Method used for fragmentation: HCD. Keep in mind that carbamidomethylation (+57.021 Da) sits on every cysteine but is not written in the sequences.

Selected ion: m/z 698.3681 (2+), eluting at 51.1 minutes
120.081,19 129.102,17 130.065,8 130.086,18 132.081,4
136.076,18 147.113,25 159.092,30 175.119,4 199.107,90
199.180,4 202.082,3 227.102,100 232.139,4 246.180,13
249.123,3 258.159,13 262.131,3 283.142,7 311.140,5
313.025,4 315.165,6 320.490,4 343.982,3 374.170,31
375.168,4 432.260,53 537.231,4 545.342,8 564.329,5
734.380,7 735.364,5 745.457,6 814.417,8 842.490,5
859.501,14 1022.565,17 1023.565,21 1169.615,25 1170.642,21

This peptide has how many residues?
Number of residues: 11.

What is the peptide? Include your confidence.
PEFYNSLIWVK 0.99

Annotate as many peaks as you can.
imm. F at 120.081, y(1)-H2O at 129.102, y(1)-NH3 at 130.086, imm. Y at 136.076, y(1) at 147.113, imm. W at 159.092, a(2) at 199.107, internal NS at 202.082, b(2) at 227.102, y(2) at 246.180, internal FY-CO at 283.142, internal FY at 311.140, internal NSL at 315.165, b(3) at 374.170, y(3) at 432.260, b(4) at 537.231, y(4) at 545.342, y(6) at 745.457, y(7) at 859.501, y(8) at 1022.565, y(8) isotope at 1023.565